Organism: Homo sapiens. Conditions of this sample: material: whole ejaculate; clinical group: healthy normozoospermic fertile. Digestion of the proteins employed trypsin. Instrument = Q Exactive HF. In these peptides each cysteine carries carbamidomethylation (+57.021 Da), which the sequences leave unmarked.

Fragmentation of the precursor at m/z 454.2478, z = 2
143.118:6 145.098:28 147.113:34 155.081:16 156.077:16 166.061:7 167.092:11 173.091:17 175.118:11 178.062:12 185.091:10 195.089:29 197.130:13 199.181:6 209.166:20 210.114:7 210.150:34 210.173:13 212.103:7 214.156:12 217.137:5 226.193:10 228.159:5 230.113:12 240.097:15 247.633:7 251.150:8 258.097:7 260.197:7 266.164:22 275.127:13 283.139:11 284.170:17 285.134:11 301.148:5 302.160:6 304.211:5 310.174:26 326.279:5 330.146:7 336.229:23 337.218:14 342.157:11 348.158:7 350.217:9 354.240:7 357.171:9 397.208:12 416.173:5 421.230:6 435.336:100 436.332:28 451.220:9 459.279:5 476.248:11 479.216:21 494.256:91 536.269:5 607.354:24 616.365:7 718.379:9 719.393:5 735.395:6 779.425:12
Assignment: ATQIPSYK
Certainty: 99%
Could also be: -
Modifications: none
Mass error: -0.0 ppm
Share of listed intensity explained: 31%
Backbone bonds with an ion: 6 of 7
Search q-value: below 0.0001
Organism: Homo sapiens
Peak assignments: 145.098 is a2, 147.113 is y1, 155.081 is b2-H2O, 173.091 is b2, 247.633 is y4^2+, 283.139 is b3-H2O, 301.148 is b3, 310.174 is y2, 397.208 is y3, 476.248 is y4-H2O, 494.256 is y4, 607.354 is y5, 718.379 is y6-NH3, 735.395 is y6